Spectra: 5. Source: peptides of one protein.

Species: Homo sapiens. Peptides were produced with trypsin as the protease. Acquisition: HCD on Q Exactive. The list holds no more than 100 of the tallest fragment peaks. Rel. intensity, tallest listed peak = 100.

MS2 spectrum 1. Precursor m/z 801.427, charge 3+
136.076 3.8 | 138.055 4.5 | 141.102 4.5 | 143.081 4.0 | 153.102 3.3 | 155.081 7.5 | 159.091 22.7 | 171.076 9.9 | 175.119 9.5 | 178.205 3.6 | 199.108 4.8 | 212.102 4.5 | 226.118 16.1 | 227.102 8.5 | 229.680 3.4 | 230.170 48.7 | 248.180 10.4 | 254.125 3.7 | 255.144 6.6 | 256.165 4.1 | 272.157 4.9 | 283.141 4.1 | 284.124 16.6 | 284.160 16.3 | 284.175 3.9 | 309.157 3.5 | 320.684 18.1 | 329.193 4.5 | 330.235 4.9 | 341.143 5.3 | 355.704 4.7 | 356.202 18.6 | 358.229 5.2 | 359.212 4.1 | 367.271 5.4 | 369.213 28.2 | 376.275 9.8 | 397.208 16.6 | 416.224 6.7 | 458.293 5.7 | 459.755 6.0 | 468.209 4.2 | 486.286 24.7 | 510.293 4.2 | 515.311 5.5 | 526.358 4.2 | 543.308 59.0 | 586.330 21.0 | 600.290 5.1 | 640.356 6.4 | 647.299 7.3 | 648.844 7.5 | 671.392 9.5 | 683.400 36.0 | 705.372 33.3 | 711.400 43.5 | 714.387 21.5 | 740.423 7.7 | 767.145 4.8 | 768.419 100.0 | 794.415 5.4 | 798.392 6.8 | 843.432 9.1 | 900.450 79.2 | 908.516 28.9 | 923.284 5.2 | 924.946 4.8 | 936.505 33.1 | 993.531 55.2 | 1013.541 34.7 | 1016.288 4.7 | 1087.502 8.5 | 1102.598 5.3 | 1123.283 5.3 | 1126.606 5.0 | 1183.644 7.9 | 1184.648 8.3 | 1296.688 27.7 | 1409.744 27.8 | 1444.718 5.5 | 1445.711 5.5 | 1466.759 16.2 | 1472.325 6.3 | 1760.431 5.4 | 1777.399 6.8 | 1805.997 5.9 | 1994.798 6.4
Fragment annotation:
mz,ion
175.12,y1
329.19,y3
416.22,y4
586.33,y6
714.39,y7
843.43,y8
900.45,y9
1013.54,y10
1183.64,y12
1296.69,y13
648.84,y13(2+)
1409.74,y14
705.37,y14(2+)
1466.76,y15
358.23,b2
486.29,b3
543.31,b4
640.36,b5
711.40,b6
768.42,b7
936.51,b9
993.53,b10
255.14,y2-17
330.24,a2
458.29,a3
515.31,a4
683.40,a6
740.42,a7
908.52,a9
143.08,int(GP[+15.9949]-28)
155.08,int(GP)
171.08,int(GP[+15.9949])
199.11,int(P[+15.9949]P[+15.9949]-28)
226.12,int(GPA)
227.10,int(P[+15.9949]P[+15.9949])
283.14,int(QGP)
284.12,int(GP[+15.9949]P[+15.9949])
284.16,int(P[+15.9949]GL)
341.14,int(GP[+15.9949]P[+15.9949]G)
397.21,int(P[+15.9949]P[+15.9949]GL)
510.29,int(P[+15.9949]P[+15.9949]GLI)
230.17,intact tag
1184.65,y12 13C
Candidates, best first:
  [+229.1629]-GAQGPAGPAGP[+15.9949]P[+15.9949]GLIGEQGISGPR	fairly high

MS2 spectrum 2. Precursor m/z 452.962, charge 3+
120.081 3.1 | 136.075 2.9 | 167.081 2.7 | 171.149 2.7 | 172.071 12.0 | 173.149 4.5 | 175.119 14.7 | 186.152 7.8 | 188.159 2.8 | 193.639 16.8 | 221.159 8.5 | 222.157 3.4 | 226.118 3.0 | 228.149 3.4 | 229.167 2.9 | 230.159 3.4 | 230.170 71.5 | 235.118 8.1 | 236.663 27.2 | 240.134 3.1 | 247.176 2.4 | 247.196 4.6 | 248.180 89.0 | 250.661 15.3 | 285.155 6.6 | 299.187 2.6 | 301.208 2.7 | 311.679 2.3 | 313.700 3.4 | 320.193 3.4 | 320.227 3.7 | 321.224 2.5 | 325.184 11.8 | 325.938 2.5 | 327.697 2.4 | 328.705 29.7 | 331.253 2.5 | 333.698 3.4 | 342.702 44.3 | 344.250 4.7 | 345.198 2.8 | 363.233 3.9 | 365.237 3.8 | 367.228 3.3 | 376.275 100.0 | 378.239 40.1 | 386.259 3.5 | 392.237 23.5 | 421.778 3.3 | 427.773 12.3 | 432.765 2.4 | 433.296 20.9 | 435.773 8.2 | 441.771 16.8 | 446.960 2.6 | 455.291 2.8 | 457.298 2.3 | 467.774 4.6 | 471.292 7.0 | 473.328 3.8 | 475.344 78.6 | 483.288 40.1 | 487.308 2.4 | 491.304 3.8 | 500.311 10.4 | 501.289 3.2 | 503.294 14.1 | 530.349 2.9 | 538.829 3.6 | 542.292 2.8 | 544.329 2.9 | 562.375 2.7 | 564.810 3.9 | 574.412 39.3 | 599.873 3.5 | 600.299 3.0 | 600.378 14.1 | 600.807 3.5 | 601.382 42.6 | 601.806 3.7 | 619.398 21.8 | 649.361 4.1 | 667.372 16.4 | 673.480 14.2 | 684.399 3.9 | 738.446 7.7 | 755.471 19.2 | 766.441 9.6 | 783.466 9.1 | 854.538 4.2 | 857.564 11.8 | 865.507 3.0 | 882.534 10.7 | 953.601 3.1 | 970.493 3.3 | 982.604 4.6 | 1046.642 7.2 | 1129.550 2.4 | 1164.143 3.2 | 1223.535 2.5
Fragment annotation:
mz,ion
376.28,y1
475.34,y2
574.41,y3
673.48,y4
857.56,y6
193.64,b1(2+)
500.31,b2
250.66,b2(2+)
299.19,b3(2+)
684.40,b4
342.70,b4(2+)
783.47,b5
392.24,b5(2+)
882.53,b6
441.77,b6(2+)
491.30,b7(2+)
953.60,y7-18
483.29,b2-17
667.37,b4-17
333.70,b4-18(2+)
766.44,b5-17
865.51,b6-17
432.77,b6-18(2+)
755.47,a5
854.54,a6
446.96,prec-18(3+)
230.17,intact tag
Candidates, best first:
  [+229.1629]-RNPSVVVK[+229.1629]	high

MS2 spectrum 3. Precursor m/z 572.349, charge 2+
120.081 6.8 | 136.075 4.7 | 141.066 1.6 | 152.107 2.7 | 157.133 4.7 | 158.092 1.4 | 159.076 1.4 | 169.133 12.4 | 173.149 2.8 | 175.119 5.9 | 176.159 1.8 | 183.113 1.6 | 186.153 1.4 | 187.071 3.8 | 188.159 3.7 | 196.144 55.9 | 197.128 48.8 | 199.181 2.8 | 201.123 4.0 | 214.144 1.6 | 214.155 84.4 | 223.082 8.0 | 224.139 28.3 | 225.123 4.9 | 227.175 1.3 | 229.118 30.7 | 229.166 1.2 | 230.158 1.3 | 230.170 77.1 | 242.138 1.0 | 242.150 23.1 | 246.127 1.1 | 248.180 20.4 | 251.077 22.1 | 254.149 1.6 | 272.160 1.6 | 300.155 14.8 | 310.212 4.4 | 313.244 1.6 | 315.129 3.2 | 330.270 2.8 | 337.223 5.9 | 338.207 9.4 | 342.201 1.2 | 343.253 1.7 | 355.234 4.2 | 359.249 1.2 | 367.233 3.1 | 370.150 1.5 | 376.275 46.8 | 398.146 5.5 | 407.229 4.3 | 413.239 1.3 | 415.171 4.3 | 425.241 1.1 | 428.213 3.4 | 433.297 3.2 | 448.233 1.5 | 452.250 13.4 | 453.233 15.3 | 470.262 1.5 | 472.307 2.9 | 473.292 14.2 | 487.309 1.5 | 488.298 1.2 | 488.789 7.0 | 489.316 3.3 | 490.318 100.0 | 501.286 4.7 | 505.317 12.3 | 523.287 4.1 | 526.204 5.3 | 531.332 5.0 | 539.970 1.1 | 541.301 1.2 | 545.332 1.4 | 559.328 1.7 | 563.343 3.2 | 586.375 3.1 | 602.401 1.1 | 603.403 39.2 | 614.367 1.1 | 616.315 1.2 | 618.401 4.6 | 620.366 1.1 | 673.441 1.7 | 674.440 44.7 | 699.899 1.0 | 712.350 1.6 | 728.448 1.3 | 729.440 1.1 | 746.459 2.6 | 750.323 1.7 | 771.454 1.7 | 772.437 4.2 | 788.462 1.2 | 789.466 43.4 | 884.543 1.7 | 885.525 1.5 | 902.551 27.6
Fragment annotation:
mz,ion
376.28,y1
490.32,y2
603.40,y3
674.44,y4
789.47,y5
902.55,y6
242.15,b2
355.23,b3
470.26,b4
541.30,b5
359.25,y1-17
472.31,y2-18
473.29,y2-17
586.38,y3-17
771.45,y5-18
772.44,y5-17
884.54,y6-18
885.53,y6-17
224.14,b2-18
225.12,b2-17
337.22,b3-18
338.21,b3-17
452.25,b4-18
453.23,b4-17
523.29,b5-18
214.16,a2
563.34,prec-18(2+)
159.08,int(DA-28)
187.07,int(DA)
199.18,int(II-28)
201.12,int(ID-28)
227.18,int(II)
229.12,int(ID)
300.16,int(IDA)
342.20,int(IID)
413.24,int(IIDA)
230.17,intact tag
Candidates, best first:
  QIIDAINK[+229.1629]	high

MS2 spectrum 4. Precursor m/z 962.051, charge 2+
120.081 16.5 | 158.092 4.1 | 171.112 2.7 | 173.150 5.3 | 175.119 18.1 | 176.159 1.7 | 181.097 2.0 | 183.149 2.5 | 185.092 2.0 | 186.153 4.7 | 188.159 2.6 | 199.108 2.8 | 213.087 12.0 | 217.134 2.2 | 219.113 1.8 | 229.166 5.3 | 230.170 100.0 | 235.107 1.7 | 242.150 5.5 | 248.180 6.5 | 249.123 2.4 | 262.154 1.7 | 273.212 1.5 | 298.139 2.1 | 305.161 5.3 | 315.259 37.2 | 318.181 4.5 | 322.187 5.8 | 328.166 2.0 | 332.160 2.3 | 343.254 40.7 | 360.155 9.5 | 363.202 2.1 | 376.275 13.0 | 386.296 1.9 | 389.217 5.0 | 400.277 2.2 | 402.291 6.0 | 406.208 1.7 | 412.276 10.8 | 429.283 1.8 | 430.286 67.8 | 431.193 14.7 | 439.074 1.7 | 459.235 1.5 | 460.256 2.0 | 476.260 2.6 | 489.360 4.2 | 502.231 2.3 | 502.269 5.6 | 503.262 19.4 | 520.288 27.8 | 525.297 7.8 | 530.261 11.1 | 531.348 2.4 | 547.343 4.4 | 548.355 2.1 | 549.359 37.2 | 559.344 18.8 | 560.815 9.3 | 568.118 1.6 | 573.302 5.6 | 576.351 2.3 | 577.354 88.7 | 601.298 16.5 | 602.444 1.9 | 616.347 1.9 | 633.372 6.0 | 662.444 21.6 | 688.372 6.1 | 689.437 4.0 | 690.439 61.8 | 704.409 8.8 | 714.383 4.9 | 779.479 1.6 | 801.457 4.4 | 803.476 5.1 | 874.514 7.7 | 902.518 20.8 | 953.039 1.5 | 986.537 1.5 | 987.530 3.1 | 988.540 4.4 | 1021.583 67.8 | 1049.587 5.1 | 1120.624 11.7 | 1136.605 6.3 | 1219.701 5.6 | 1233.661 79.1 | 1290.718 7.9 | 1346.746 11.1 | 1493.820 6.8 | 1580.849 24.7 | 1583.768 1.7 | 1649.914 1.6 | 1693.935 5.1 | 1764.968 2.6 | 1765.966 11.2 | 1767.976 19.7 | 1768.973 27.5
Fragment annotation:
mz,ion
175.12,y1
322.19,y2
520.29,y4
633.37,y5
704.41,y6
803.48,y7
874.51,y8
1021.58,y9
1136.61,y10
1233.66,y11
1346.75,y12
1493.82,y13
1580.85,y14
343.25,b1
430.29,b2
577.35,b3
690.44,b4
902.52,b6
1049.59,b7
1120.62,b8
1219.70,b9
1290.72,b10
158.09,y1-17
305.16,y2-17
406.21,y3-17
503.26,y4-17
616.35,y5-17
412.28,b2-18
559.34,b3-18
315.26,a1
402.29,a2
549.36,a3
662.44,a4
953.04,prec-18(2+)
171.11,int(AV)
181.10,int(PT-18)
185.09,int(PD-28)
199.11,int(PT)
213.09,int(PD)
219.11,int(FA)
235.11,int(SF)
242.15,int(AVA)
249.12,int(TF)
318.18,int(FAV)
360.16,int(PDF)
389.22,int(FAVA)
431.19,int(PDFA)
530.26,int(PDFAV)
601.30,int(PDFAVA)
120.08,imm F
230.17,intact tag
Candidates, best first:
  [+229.1629]-ISFIPDFAVAIPTFR	high

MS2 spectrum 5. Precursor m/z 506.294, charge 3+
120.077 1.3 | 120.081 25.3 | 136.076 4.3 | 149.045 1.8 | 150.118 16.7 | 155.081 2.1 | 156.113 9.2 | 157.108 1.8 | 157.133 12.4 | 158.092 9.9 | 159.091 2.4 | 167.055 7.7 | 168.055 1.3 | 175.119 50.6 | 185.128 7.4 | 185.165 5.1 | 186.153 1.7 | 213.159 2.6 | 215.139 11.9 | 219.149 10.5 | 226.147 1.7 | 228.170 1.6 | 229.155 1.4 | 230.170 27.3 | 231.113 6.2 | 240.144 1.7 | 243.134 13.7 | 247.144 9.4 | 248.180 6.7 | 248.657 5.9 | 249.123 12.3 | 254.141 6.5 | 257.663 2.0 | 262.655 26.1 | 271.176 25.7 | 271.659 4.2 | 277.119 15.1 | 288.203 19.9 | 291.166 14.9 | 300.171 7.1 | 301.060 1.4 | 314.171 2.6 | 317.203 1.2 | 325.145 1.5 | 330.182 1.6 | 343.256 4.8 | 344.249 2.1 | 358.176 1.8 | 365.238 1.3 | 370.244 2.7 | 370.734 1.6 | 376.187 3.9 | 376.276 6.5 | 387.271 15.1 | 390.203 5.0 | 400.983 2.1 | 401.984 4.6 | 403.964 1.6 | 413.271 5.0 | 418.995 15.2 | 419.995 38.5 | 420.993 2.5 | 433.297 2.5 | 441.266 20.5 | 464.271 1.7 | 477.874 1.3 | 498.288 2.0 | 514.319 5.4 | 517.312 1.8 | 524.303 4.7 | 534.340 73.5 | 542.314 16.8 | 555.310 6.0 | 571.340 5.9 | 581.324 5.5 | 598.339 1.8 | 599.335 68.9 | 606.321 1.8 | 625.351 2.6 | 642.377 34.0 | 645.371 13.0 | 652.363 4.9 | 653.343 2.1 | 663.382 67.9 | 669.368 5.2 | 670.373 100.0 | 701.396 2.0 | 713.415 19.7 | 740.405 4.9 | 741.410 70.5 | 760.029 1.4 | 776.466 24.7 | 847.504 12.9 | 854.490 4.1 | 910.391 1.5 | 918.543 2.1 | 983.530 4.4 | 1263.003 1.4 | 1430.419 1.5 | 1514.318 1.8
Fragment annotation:
mz,ion
175.12,y1
288.20,y2
387.27,y3
534.34,y4
663.38,y5
776.47,y6
847.50,y7
918.54,y8
441.27,b2
542.31,b3
599.34,b4
670.37,b5
741.41,b6
854.49,b7
983.53,b8
157.11,y1-18
158.09,y1-17
271.18,y2-17
370.24,y3-17
517.31,y4-17
645.37,y5-18
524.30,b3-18
581.32,b4-18
652.36,b5-18
653.34,b5-17
413.27,a2
514.32,a3
571.34,a4
642.38,a5
713.42,a6
157.13,int(AL-28)
185.13,int(AL)
185.17,int(VL-28)
213.16,int(VL)
215.14,int(LE-28)
219.15,int(FV-28)
243.13,int(LE)
247.14,int(FV)
249.12,int(EF-28)
277.12,int(EF)
314.17,int(ALE)
358.18,int(EFV-18)
376.19,int(EFV)
390.20,int(LEF)
120.08,imm F
230.17,intact tag
Candidates, best first:
  [+229.1629]-PNTGAALEFVLR	high

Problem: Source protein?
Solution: Collagen alpha-3(VI) chain (COL6A3, P12111).